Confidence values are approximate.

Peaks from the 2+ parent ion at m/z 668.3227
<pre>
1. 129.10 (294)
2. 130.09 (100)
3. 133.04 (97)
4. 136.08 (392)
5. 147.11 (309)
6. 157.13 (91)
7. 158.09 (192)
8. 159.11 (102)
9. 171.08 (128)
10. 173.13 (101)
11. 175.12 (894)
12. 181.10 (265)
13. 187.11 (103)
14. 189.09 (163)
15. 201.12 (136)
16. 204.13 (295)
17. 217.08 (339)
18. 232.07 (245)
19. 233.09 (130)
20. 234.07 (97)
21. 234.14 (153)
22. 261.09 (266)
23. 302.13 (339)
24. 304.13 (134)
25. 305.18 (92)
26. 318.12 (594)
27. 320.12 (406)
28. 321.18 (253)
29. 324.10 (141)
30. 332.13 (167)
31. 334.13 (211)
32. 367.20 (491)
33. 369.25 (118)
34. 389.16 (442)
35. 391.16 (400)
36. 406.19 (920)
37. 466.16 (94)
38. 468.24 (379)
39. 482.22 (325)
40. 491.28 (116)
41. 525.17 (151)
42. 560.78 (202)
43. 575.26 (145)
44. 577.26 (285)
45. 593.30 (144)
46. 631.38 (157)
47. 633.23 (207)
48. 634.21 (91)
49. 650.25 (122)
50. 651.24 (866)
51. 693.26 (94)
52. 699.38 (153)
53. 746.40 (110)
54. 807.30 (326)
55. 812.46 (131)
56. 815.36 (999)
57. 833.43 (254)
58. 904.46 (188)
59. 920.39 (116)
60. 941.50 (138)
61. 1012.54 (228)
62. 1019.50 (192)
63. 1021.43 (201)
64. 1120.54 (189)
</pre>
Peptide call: YC[Carbamidomethyl]AEIAHAVSSK 90%
Mods: carbamidomethylation on C2 | Formula: C57H90N16O19S | Precursor error: +1.5 ppm | Backbone bonds with an ion: 8 of 11 | Order not shown by the fragments: Y1-C2, A6-H7, A8-V9
Labelled peaks:
<pre>
1. 129.10 (294) = y1-H2O+
2. 130.09 (100) = y1-NH3+
3. 133.04 (97) = immonium C(cam)
4. 136.08 (392) = immonium Y
5. 147.11 (309) = y1+
6. 157.13 (91) = unknown
7. 158.09 (192) = unknown
8. 159.11 (102) = unknown
9. 171.08 (128) = unknown
10. 173.13 (101) = unknown
11. 175.12 (894) = unknown
12. 181.10 (265) = unknown
13. 187.11 (103) = unknown
14. 189.09 (163) = unknown
15. 201.12 (136) = unknown
16. 204.13 (295) = unknown
17. 217.08 (339) = unknown
18. 232.07 (245) = unknown
19. 233.09 (130) = unknown
20. 234.07 (97) = unknown
21. 234.14 (153) = y2+
22. 261.09 (266) = unknown
23. 302.13 (339) = unknown
24. 304.13 (134) = unknown
25. 305.18 (92) = unknown
26. 318.12 (594) = unknown
27. 320.12 (406) = unknown
28. 321.18 (253) = y3+
29. 324.10 (141) = b2+
30. 332.13 (167) = unknown
31. 334.13 (211) = unknown
32. 367.20 (491) = unknown
33. 369.25 (118) = unknown
34. 389.16 (442) = unknown
35. 391.16 (400) = unknown
36. 406.19 (920) = unknown
37. 466.16 (94) = unknown
38. 468.24 (379) = unknown
39. 482.22 (325) = unknown
40. 491.28 (116) = y5+
41. 525.17 (151) = unknown
42. 560.78 (202) = unknown
43. 575.26 (145) = unknown
44. 577.26 (285) = unknown
45. 593.30 (144) = unknown
46. 631.38 (157) = unknown
47. 633.23 (207) = unknown
48. 634.21 (91) = unknown
49. 650.25 (122) = unknown
50. 651.24 (866) = unknown
51. 693.26 (94) = unknown
52. 699.38 (153) = y7+
53. 746.40 (110) = unknown
54. 807.30 (326) = unknown
55. 812.46 (131) = y8+
56. 815.36 (999) = unknown
57. 833.43 (254) = unknown
58. 904.46 (188) = unknown
59. 920.39 (116) = unknown
60. 941.50 (138) = y9+
61. 1012.54 (228) = y10+
62. 1019.50 (192) = unknown
63. 1021.43 (201) = unknown
64. 1120.54 (189) = unknown
</pre>
Probably co-isolated: TDTDASDKENLK [z=2] - b2+ = 217.08 | y5+ = 631.38 | y6+ = 746.40 | y7+ = 833.43 | y9+ = 1019.50

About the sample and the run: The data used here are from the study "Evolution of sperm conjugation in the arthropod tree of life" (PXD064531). Conditions of this sample: organism: Cuerna striata; material: spermatostyles (pooled from several males); extract: SDS-PAGE gel slice, in-gel tryptic digest; fraction: gel slice 4. Protease for the digest: trypsin. MS instrument: Orbitrap Fusion Lumos.